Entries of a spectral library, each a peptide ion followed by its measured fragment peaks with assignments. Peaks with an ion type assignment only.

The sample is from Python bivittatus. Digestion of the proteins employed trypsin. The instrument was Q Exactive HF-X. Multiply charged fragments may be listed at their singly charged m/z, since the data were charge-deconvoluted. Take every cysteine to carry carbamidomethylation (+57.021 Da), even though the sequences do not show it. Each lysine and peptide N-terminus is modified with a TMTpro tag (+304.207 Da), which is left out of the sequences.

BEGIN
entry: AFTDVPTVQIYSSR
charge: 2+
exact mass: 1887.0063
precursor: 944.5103
#,m/z,Int.,assignment
1,120.08,0.03,imm F
2,136.08,0.05,imm Y
3,175.12,0.11,y1
4,305.21,0.14,intact tag
5,348.26,0.06,a1
6,376.25,0.20,b1
7,426.23,0.04,int(PTVQ)
8,523.32,0.04,b2
9,624.37,0.03,b3
10,739.39,0.28,b4
11,753.39,0.03,y6
12,838.46,0.21,b5
13,1050.56,0.30,y9
14,1149.63,0.46,y10
15,1264.65,0.06,y11
16,1365.70,0.08,y12
17,1512.77,0.14,y13
18,1888.01,1.00,precursor
END
Reliability: 0.99

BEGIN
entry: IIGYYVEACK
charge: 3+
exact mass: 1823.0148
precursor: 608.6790
#,m/z,Int.,assignment
1,136.08,1.00,imm Y
2,201.12,0.04,int(VE-CO)
3,229.12,0.08,int(VE)
4,232.07,0.02,int(AC)
5,235.14,0.06,int(YV-CO)
6,263.14,0.03,int(YV)
7,305.21,0.09,intact tag
8,390.30,0.08,a1
9,418.30,0.22,b1
10,451.32,0.35,y1
11,531.38,0.12,b2
12,588.40,0.40,b3
13,593.34,0.03,y2-H2O
14,594.32,0.03,y2-NH3
15,611.35,0.44,y2
16,682.39,0.23,y3
17,723.47,0.17,a4
18,751.47,0.75,b4
19,793.42,0.05,y4-H2O
20,811.43,0.14,y4
21,886.54,0.09,a5
22,910.50,0.03,y5
23,914.53,0.49,b5
24,1013.60,0.06,b6
25,1142.64,0.02,b7
END
Reliability: 0.99

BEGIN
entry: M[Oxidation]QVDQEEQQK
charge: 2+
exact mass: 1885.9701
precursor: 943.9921
#,m/z,Int.,assignment
1,305.21,0.40,intact tag
2,451.32,1.00,y1
3,452.25,0.29,b1
4,579.38,0.52,y2
5,707.44,0.49,y3
6,730.40,0.68,b4-CH4SO
7,794.40,0.53,b4
8,836.48,0.34,y4
9,935.48,0.34,precursor-NH3++
10,965.52,0.23,y5
11,987.51,0.32,b6-CH4SO
12,1076.55,0.23,y6-NH3
13,1093.58,0.68,y6
14,1116.55,0.23,b7-CH4SO
15,1180.54,0.30,b7
16,1208.61,0.65,y7
17,1244.60,0.23,b8-CH4SO
18,1372.66,0.36,b9-CH4SO
END
Reliability: 0.99

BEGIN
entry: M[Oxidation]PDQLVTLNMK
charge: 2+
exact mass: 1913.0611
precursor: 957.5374
#,m/z,Int.,assignment
1,305.21,0.53,intact tag
2,451.32,0.81,y1
3,452.25,1.00,b1
4,582.36,0.50,y2
5,600.33,0.43,b3-CH4SO
6,696.40,0.70,y3
7,809.49,0.39,y4
8,841.47,0.37,b5-CH4SO
9,910.54,0.93,y5
10,940.54,0.44,b6-CH4SO
11,1009.60,0.36,y6
12,1250.75,0.27,y8
13,1462.83,0.69,y10
14,1914.07,0.94,precursor
END
Reliability: 0.99

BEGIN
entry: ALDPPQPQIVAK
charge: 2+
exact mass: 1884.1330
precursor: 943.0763
#,m/z,Int.,assignment
1,226.12,0.07,int(PQ)
2,305.21,0.30,intact tag
3,323.17,0.09,int(PPQ)
4,348.26,0.10,a1
5,376.25,0.27,b1
6,451.32,0.40,y1
7,489.34,0.10,b2
8,522.36,0.16,y2
9,604.36,1.00,b3
10,621.43,0.13,y3
11,661.37,0.08,int(PPQPQI)
12,926.53,0.09,b6
13,959.62,0.33,y6
14,1184.73,0.07,y8
15,1281.79,0.91,y9
END
Reliability: 0.99